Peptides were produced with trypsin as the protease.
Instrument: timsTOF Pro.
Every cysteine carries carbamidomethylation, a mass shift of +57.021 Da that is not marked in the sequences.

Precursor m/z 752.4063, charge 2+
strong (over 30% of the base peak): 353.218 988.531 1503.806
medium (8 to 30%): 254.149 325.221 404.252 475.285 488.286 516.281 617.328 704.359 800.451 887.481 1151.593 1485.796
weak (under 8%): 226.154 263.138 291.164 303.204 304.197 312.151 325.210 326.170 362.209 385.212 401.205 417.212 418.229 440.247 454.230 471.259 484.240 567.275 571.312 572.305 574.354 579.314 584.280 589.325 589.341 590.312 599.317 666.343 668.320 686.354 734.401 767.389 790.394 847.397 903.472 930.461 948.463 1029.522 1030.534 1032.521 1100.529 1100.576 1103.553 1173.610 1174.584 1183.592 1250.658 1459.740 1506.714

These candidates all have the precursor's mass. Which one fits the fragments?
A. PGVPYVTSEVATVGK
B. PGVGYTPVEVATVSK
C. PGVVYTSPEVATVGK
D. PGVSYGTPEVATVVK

Choice C (PGVVYTSPEVATVGK). Tally of matched b and y ions: 9 for A, 2 for B, 16 for C and 2 for D.

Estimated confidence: very high
Peak labels: a3 = 226.154 | b3 = 254.149 | int. VY = 263.138 | y3 = 303.204 | a4 = 325.221 | int. PEV = 326.170 | b4 = 353.218 | int. VVY = 362.209 | int. EVAT = 401.205 | y4 = 404.252 | y5 = 475.285 | a5 = 488.286 | b5 = 516.281 | y6 = 574.354 | b6-18 = 599.317 | b6 = 617.328 | b7-18 = 686.354 | b7 = 704.359 | y8 = 800.451 | y9 = 887.481 | b9 = 930.461 | y10 = 988.531 | b10 = 1029.522 | b10 iso1 = 1030.534 | y11 = 1151.593 | b12-18 = 1183.592 | y12 = 1250.658 | parent = 1503.806